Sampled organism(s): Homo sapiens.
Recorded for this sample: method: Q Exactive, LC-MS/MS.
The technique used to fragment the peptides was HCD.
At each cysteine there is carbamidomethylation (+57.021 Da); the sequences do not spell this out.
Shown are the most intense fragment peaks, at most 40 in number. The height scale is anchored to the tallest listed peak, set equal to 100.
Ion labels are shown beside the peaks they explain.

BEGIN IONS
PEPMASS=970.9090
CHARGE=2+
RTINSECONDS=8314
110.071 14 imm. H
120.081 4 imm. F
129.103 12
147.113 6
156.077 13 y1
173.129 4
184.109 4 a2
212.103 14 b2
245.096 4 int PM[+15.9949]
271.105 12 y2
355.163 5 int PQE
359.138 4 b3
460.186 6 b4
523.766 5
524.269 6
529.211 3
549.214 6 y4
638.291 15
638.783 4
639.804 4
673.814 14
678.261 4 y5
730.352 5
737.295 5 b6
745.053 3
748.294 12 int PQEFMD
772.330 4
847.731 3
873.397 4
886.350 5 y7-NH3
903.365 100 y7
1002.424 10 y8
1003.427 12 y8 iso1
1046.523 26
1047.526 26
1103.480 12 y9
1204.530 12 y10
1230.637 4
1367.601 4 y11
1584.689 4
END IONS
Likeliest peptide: NPM[+15.9949]TNYTTVPQEFMDH (confidence 0.99)
Mods: oxidation on M3
Calculated mass: 1939.8080 Da
Explained intensity: 63%
Backbone bonds with an ion: 12 of 15
Taxon: Homo sapiens